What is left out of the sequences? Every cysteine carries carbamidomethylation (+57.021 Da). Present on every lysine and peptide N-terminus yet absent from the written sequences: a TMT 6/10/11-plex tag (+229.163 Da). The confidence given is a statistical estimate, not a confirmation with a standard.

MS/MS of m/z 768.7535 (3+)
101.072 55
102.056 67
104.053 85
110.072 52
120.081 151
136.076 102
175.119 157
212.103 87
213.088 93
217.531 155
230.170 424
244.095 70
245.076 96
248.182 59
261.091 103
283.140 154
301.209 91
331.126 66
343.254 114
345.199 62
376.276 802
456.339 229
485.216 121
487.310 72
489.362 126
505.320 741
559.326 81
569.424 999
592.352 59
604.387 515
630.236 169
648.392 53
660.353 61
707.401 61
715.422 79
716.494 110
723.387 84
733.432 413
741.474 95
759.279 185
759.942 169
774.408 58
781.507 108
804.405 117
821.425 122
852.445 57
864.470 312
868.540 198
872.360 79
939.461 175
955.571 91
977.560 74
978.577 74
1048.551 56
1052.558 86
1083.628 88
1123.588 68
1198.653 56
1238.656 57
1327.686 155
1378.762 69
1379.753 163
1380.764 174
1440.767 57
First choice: ILLPN(+0.98)SSQDELMEVEK, strong, 95%
Molecular formula: C95[13C]8H172N20[15N]2O34S
Calculated mass: 2303.2336 Da
Error: +2.2 ppm
Backbone bonds with an ion: 14 of 15
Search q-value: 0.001
From protein: Serine/arginine repetitive matrix 2 (Srrm2, A0A8I6A2Y2)
Protein's organism: Rattus norvegicus
Residues the ladder does not order: P4-N5
Peak annotations: y1 376.276, y2 505.320, y3 604.387, y4 733.432, y5 864.470, y6 977.560, b1 343.254, b2 456.339, b3 569.424, b5 781.507, b6 868.540, b7 955.571, b8 1083.628, b9 1198.653, b10 1327.686, b11 1440.767, y2-H2O 487.310, y4-H2O 715.422, int PN(+0.98) 213.088, int QD 244.095, int DE 245.076, int ME 261.091, int SQD 331.126, int PN(+0.98)SSQD 630.236, immonium Q 101.072, immonium E 102.056, immonium M 104.053, whole tag 230.170

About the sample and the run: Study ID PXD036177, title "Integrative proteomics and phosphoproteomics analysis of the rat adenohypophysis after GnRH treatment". Organism(s): Rattus norvegicus. Experimental condition: material: adenohypophysis; multiplexed conditions: negative control and GnRH (gonadorelin) treated. The digest was prepared with trypsin. Instrument: Q Exactive HF (fragmentation by HCD).